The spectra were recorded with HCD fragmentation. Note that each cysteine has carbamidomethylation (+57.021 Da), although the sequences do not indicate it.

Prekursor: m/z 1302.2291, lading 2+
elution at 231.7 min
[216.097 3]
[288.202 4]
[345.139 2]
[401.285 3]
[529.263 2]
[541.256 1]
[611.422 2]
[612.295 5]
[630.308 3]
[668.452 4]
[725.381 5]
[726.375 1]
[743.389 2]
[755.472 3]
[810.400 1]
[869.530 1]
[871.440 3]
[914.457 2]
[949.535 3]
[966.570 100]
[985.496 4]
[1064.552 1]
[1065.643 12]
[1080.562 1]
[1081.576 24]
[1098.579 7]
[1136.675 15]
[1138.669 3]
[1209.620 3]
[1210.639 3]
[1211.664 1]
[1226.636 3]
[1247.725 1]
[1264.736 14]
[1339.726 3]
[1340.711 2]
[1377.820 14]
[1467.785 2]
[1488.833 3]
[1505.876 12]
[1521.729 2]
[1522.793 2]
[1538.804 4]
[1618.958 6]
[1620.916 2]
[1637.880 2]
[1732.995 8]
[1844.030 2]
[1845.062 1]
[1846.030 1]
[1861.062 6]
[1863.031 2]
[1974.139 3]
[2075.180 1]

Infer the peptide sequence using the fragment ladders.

The precursor sits at m/z 1302.2291 with charge 2+, so the neutral mass is 2602.444 Da.

y fragments, read from the C-terminus, starting with one water and one proton (19.018):
y2 288.202: +269.184 = a gap that could be L/I + R
y3 401.285: +113.083 = L/I
y5 611.422: +210.137 = a gap that could be L/I + P
y6 668.452: +57.030 = G
y7 755.472: +87.020 = S
y8 869.530: +114.058 = N
y9 966.570: +97.040 = P
y10 1065.643: +99.073 = V
y11 1136.675: +71.032 = A
y12 1264.736: +128.061 = Q
y13 1377.820: +113.084 = L/I
y14 1505.876: +128.056 = Q
y15 1618.958: +113.082 = L/I
y16 1732.995: +114.037 = N
y17 1861.062: +128.067 = Q
y18 1974.139: +113.077 = L/I
y19 2075.180: +101.041 = T
Last y -> MH+ (whole peptide): 528.27 = a gap that this step does not resolve

b-ion series, N-terminus onward, starting at 1.007 (a proton):
b(n) 529.263: +528.256 = a gap that this step does not resolve
b(n) 630.308: +101.045 = T
b(n) 743.389: +113.081 = L/I
b(n) 871.440: +128.051 = Q
b(n) 985.496: +114.056 = N
b(n) 1098.579: +113.083 = L/I
b(n) 1226.636: +128.057 = Q
b(n) 1339.726: +113.090 = L/I
b(n) 1467.785: +128.059 = Q
b(n) 1538.804: +71.019 = A
b(n) 1637.880: +99.076 = V

Reading, N- to C-terminus: <528.256>TLQNLQLQAVPNSG<210.137>L<269.184> (unresolved stretches are given as masses). Leu and Ile weigh the same, so both are written L.

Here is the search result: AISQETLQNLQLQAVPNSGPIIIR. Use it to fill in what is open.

AISQE weighs 528.254, for the gap of 528.256.
PI weighs 210.137, for the gap of 210.137.
IR weighs 269.185, for the gap of 269.184.
Calculated mass 2602.444 Da; observed 2602.444 Da.

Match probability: 99%
Peak labels: internal SQ = 216.097, y2 = 288.202, internal SQE = 345.139, y3 = 401.285, b5 = 529.263, y5 = 611.422, b6-H2O = 612.295, b6 = 630.308, y6 = 668.452, b7-H2O = 725.381, b7-NH3 = 726.375, b7 = 743.389, y7 = 755.472, y8 = 869.530, b8 = 871.440, y9-NH3 = 949.535, y9 = 966.570, b9 = 985.496, y10 = 1065.643, b10-H2O = 1080.562, b10 = 1098.579, y11 = 1136.675, b11-NH3 = 1209.620, b11 = 1226.636, y12-NH3 = 1247.725, y12 = 1264.736, b12 = 1339.726, y13 = 1377.820, b13 = 1467.785, y14-NH3 = 1488.833, y14 = 1505.876, b14 = 1538.804, y15 = 1618.958, b15 = 1637.880, y16 = 1732.995, y17-NH3 = 1844.030, y17 = 1861.062, y18 = 1974.139, y19 = 2075.180